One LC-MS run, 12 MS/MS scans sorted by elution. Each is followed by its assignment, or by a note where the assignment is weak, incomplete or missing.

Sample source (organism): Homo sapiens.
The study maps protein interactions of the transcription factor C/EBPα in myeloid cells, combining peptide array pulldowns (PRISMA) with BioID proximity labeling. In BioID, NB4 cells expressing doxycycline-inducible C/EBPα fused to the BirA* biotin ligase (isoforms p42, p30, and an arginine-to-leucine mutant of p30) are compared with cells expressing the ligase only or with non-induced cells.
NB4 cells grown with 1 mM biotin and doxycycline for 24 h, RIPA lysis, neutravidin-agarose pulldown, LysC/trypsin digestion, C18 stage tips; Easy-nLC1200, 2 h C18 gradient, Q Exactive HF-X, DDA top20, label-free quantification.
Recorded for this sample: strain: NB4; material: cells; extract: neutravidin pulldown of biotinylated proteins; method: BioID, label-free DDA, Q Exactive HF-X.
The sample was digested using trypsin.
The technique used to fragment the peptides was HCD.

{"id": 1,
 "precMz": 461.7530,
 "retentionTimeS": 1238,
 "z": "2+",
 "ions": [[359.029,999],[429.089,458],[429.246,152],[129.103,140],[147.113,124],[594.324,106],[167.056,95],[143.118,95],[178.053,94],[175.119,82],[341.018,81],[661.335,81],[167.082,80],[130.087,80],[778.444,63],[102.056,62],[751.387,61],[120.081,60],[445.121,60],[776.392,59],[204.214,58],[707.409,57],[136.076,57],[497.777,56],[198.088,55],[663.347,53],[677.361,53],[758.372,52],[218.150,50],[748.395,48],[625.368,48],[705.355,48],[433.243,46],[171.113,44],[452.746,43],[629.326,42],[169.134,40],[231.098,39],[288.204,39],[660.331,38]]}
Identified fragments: 102.056 [immonium E], 129.103 [y1-H2O], 130.087 [y1-NH3], 147.113 [y1], 452.746 [precursor-H2O++], 594.324 [y4], 705.355 [y5-H2O], 748.395 [a6], 758.372 [b6-H2O], 776.392 [b6]
Assignment: KAETW(diox)KK
Confidence in the match: 0.30
Alternatives: TNKMTSLK (0.10)
The fragments do not clearly separate these candidates.
Observed mass: 921.491 Da

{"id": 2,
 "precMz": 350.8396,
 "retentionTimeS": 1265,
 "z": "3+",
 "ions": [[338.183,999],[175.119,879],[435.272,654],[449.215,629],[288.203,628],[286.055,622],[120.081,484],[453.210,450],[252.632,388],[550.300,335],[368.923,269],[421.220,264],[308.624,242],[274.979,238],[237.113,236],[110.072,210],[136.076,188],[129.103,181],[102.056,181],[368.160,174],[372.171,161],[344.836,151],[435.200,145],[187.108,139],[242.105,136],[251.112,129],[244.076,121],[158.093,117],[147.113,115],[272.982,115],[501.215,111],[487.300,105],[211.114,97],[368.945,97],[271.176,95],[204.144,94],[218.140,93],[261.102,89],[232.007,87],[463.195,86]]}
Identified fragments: 120.081 [immonium F], 158.093 [y1-NH3], 175.119 [y1], 218.140 [y3++], 242.105 [b4-H2O++], 244.076 [b2-H2O], 251.112 [b4++], 271.176 [y2-NH3], 288.203 [y2], 308.624 [b5++], 344.836 [precursor-H2O+++], 372.171 [b3-H2O], 435.272 [y3], 501.215 [b4], 550.300 [y4]
Assignment: M(ox)NKE(-h2o)DFLR
Confidence in the match: 0.65
Observed mass: 1049.497 Da

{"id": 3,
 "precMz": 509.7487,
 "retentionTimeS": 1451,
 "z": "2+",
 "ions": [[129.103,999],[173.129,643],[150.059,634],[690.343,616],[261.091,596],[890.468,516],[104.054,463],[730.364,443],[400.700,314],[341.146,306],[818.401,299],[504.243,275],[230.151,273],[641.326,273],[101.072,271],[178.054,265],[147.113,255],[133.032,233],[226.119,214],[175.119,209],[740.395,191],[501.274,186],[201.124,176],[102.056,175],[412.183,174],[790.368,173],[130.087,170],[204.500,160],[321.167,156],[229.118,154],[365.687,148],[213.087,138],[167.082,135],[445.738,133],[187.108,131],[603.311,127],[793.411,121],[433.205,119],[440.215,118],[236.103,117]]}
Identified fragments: 101.072 [immonium Q], 102.056 [immonium E], 104.054 [immonium M], 150.059 [y1], 230.151 [b2], 261.091 [y2-H2O], 321.167 [b6++], 341.146 [int(PQD)], 412.183 [int(APQD)], 440.215 [int(PQDV)], 641.326 [b6], 740.395 [b7]
Assignment: TKAPQDVEM
Confidence in the match: 0.98
Elemental formula: C42H71N11O16S; Monoisotopic mass: 1017.4801 Da; Intensity explained: 33%; Protein: Uncharacterized protein C11orf98 (C11orf98, E9PRG8); Organism: Homo sapiens; Observed mass: 1017.483 Da

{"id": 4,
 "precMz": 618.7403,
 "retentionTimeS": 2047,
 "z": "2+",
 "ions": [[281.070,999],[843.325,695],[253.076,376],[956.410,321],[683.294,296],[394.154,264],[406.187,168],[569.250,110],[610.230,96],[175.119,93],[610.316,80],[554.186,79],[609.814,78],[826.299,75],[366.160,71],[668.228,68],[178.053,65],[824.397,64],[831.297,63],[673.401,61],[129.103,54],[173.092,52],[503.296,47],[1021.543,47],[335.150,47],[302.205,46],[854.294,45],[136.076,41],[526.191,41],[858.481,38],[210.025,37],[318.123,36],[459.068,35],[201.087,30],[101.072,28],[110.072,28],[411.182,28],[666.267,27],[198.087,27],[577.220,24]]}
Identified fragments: 110.072 [immonium H], 136.076 [immonium Y], 175.119 [y1], 253.076 [a2], 281.070 [b2], 318.123 [y2-NH3], 335.150 [y2], 366.160 [a3], 394.154 [b3], 406.187 [y3], 411.182 [int(HLC(cam))], 526.191 [a4], 554.186 [b4], 569.250 [y4], 610.230 [precursor-NH3++], 666.267 [y5-NH3], 668.228 [b5], 683.294 [y5], 826.299 [y6-NH3], 831.297 [b6], 843.325 [y6], 956.410 [y7]
Assignment: C(pyrocam)HLC(cam)NYAC(cam)R
Confidence in the match: 0.75
Observed mass: 1235.466 Da

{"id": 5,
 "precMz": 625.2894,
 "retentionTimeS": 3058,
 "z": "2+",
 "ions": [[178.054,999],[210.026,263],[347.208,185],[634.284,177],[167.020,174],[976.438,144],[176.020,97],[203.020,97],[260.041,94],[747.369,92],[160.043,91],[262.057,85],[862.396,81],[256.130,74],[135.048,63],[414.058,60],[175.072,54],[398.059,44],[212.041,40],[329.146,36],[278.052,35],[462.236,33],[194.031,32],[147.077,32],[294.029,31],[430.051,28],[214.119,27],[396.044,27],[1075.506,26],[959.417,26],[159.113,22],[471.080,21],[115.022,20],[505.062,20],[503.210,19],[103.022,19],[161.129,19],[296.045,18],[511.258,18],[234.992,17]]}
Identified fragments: none made
Assignment: unidentified
Observed mass: 1248.564 Da

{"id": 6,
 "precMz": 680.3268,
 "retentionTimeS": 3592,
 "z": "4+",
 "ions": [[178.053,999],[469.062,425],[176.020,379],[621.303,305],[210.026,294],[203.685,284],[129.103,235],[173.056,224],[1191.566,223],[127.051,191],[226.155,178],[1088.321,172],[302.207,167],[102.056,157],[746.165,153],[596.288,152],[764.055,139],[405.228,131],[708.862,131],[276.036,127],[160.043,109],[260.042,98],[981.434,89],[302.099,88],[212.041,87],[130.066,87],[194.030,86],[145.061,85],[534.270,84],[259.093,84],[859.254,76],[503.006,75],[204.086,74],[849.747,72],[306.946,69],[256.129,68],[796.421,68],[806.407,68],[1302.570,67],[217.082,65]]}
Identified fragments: 102.056 [immonium E], 145.061 [a2], 173.056 [b2], 302.099 [b3], 405.228 [y3], 534.270 [y4], 596.288 [y11++], 621.303 [y5], 708.862 [y13++], 806.407 [y22+++], 981.434 [y9], 1191.566 [y11], 1302.570 [b12]
Assignment: GDEEEDLKAESVPKPLGSSESEVMR
Confidence in the match: 0.90
Elemental formula: C112H184N30O46S; Monoisotopic mass: 2717.2702 Da; Intensity explained: 27%; Protein: Zinc finger protein 318 (ZNF318, Q5VUA4); Organism: Homo sapiens; Observed mass: 2717.278 Da

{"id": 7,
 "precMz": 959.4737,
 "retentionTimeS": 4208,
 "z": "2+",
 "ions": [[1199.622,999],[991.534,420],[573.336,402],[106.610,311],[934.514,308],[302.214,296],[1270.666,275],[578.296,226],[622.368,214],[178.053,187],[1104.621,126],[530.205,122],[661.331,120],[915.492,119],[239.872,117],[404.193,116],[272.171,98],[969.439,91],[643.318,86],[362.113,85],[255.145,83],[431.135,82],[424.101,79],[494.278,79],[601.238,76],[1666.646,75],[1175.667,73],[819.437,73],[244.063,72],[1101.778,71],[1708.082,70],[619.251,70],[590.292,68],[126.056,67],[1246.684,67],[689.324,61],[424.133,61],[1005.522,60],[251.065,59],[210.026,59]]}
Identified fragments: 362.113 [int(SC(cam)N)], 494.278 [int(PPWI)], 530.205 [b5-H2O], 578.296 [y5], 689.324 [y6-NH3], 819.437 [y7], 1005.522 [y8], 1199.622 [y10], 1270.666 [y11]
Assignment: VSC(cam)NSVAPPWIQPNGYK with an M+1 precursor
Confidence in the match: 0.90
Elemental formula: C86H129N23O25S; Monoisotopic mass: 1915.9251 Da; Intensity explained: 32%; Protein: Zinc finger protein 516 (ZNF516, Q92618); Organism: Homo sapiens; Observed mass: 1916.933 Da (M+1 peak)

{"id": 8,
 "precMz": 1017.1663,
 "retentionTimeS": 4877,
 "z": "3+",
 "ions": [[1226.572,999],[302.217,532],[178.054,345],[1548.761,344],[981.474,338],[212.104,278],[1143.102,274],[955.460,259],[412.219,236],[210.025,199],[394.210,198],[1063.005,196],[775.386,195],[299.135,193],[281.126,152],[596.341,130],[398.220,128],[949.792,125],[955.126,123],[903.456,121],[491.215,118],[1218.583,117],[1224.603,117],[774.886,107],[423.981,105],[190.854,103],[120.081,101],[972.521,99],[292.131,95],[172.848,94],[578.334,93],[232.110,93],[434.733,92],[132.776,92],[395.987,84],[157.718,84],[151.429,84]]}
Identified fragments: 281.126 [int(PNS-H2O)], 299.135 [int(PNS)], 412.219 [int(LPNS)], 491.215 [int(PTEY)], 578.334 [b6-H2O], 596.341 [b6], 774.886 [y14++], 775.386 [y14++ M+1], 955.126 [y26+++], 955.460 [y26+++ M+1], 981.474 [y18++], 1063.005 [y19++], 1226.572 [y22++], 1548.761 [y14]
Assignment: ALPNSLPTEYPGC(cam)VPVC(cam)EGVSKLEESSK with an M+2 precursor
Confidence in the match: 0.60
Observed mass: 3048.477 Da (M+2 peak)

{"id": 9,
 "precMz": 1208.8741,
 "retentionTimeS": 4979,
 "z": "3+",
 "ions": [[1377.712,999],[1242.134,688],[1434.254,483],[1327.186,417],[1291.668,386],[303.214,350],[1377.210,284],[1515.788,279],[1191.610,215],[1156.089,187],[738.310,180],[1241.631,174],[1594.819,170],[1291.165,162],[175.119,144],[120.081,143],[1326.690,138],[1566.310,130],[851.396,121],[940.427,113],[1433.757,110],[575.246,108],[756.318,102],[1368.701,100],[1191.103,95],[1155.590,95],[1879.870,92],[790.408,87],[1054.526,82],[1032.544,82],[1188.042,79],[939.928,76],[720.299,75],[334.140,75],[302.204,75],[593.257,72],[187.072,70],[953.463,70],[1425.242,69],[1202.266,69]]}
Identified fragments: 175.119 [y1], 790.408 [y7], 939.928 [y16++], 940.427 [y16++ M+1], 953.463 [y8], 1054.526 [y9], 1188.042 [y21++]
Assignment: GNLANSNMMWGAPAQAEPTDGYQYTYSQASEIR with an M+3 precursor
Confidence in the match: 0.25
Alternatives: GN(deam)LANSNMMWGAPAQAEPTDGYQYTYSQASEIR with an M+2 precursor (0.10); GNLANSN(deam)MMWGAPAQAEPTDGYQYTYSQASEIR with an M+2 precursor (0.10); GNLAN(deam)SNMMWGAPAQAEPTDGYQYTYSQASEIR with an M+2 precursor (0.10)
The extra dalton could be deamidation or an isotope peak.
Observed mass: 3623.600 Da (M+3 peak)

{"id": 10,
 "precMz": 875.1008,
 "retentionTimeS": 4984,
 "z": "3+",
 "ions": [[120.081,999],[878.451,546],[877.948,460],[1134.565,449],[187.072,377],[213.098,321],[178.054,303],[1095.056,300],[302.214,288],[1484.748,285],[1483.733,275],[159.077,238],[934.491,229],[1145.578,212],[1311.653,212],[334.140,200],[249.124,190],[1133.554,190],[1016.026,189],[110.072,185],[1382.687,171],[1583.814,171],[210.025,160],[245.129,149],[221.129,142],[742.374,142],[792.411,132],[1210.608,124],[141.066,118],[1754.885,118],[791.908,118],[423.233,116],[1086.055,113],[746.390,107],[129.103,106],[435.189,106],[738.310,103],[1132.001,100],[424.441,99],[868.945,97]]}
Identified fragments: 110.072 [immonium H], 120.081 [immonium F], 159.077 [a2], 187.072 [b2], 213.098 [y2], 221.129 [int(FT-CO)], 249.124 [int(FT)], 334.140 [b3], 423.233 [y4], 435.189 [b4], 738.310 [b7-H2O], 742.374 [y14++], 791.908 [y15++], 792.411 [y15++ M+1], 868.945 [y17-H2O++], 877.948 [y17++], 878.451 [y17++ M+1], 934.491 [y18++], 1016.026 [y19++], 1086.055 [y21-H2O++], 1095.056 [y21++], 1145.578 [y22++], 1210.608 [y11], 1311.653 [y12], 1382.687 [y13], 1483.733 [y14], 1484.748 [y14 M+1], 1754.885 [y17]
Assignment: GEFTGTYITAVTATSNEIKESPLHG
Confidence in the match: 0.99
Elemental formula: C115H179N29O41; Monoisotopic mass: 2622.2813 Da; Intensity explained: 75%; Protein: Avidin (AVD, P02701); Organism: Gallus gallus; Observed mass: 2622.281 Da

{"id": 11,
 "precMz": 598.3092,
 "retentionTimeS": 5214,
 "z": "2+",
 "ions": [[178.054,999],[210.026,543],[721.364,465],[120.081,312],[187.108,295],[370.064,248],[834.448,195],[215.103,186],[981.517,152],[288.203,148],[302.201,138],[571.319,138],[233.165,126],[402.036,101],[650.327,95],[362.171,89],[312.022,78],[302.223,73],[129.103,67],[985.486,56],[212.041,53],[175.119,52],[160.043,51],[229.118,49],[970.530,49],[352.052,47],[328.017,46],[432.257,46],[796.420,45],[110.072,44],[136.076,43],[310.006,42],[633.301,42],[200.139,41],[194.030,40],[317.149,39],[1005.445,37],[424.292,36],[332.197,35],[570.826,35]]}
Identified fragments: 120.081 [immonium F], 175.119 [y1], 187.108 [a2], 215.103 [b2], 332.197 [int(FLA)], 362.171 [b3], 432.257 [y4], 633.301 [y5-NH3], 650.327 [y5], 721.364 [y6], 834.448 [y7], 981.517 [y8]
Assignment: DVFLAW(diox)VASR
Confidence in the match: 0.90
Elemental formula: C55H82N14O16; Monoisotopic mass: 1194.6033 Da; Intensity explained: 37%; Protein: TOX high mobility group box family member 4 (TOX4, O94842); Organism: Homo sapiens; Observed mass: 1194.604 Da

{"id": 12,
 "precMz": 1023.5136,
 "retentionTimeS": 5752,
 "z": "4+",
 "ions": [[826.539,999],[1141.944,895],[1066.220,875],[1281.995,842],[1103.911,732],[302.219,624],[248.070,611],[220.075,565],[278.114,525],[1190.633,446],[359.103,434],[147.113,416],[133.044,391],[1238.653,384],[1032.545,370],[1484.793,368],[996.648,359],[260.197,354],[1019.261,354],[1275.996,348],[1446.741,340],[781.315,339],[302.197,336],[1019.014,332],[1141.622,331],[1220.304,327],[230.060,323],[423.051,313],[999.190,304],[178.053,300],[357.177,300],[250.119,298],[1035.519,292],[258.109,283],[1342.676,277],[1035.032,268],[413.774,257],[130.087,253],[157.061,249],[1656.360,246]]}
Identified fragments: 130.087 [y1-NH3], 133.044 [a1], 147.113 [y1], 220.075 [a2], 230.060 [b2-H2O], 248.070 [b2], 260.197 [y2], 357.177 [int(DQL)], 359.103 [b3-H2O], 413.774 [y7++], 781.315 [b7], 826.539 [y7], 996.648 [y9], 1019.014 [precursor-NH3++++], 1019.261 [precursor-NH3++++ M+1], 1032.545 [y27+++], 1035.032 [y18++], 1066.220 [y28+++], 1103.911 [y29+++], 1141.622 [y30+++], 1190.633 [y31+++], 1238.653 [y33+++], 1484.793 [y13]
Assignment: C(cam)SEGSFLLTTFPRPVTVEPMDQLDDEEGLPEKLVIK with an M+1 precursor
Confidence in the match: 0.40
Alternatives: C(cam)SEGSFLLTTFPRPVTVEPMDQ(deam)LDDEEGLPEKLVIK (0.35)
The extra dalton could be deamidation or an isotope peak.
Observed mass: 4090.025 Da (M+1 peak)